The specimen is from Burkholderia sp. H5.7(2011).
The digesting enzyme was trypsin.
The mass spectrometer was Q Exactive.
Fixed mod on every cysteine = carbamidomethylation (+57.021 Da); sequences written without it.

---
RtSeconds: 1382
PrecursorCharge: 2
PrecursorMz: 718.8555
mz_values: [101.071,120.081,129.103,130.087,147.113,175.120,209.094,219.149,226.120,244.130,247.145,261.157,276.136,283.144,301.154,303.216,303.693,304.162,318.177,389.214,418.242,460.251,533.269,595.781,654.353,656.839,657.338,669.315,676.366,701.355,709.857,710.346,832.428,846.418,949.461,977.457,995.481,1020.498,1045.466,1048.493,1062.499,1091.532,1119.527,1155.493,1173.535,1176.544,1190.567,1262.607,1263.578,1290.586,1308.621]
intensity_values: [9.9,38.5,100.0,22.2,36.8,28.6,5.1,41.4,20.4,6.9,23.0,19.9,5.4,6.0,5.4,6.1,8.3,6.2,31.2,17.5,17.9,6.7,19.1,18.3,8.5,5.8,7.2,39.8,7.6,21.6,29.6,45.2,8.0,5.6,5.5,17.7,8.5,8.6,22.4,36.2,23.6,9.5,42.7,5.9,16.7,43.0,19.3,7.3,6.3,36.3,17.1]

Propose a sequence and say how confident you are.
* VFQGEREMAAGNK | 99%

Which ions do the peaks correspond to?
- immonium Q, 101.07
- immonium F, 120.08
- y1-H2O, 129.10
- y1-NH3, 130.09
- y1, 147.11
- a2, 219.15
- y2-NH3, 244.13
- b2, 247.15
- y2, 261.16
- internal FQ, 276.14
- y3-NH3, 301.15
- y3, 318.18
- y4, 389.21
- y5, 460.25
- y11(2+), 595.78
- y12(2+), 669.32
- precursor-H2O(2+), 709.86
- precursor-NH3(2+), 710.35
- b7, 846.42
- a8, 949.46
- b8, 977.46
- a9, 1020.50
- y10-NH3, 1045.47
- b9, 1048.49
- y10, 1062.50
- a10, 1091.53
- b10, 1119.53
- y11-NH3, 1173.54
- b11, 1176.54
- y11, 1190.57
- b12, 1290.59

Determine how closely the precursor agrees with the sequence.
Error +6.0 ppm vs. calculated m/z 718.8512.

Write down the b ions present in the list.
b2, b7, b8, b9, b10, b11 and b12.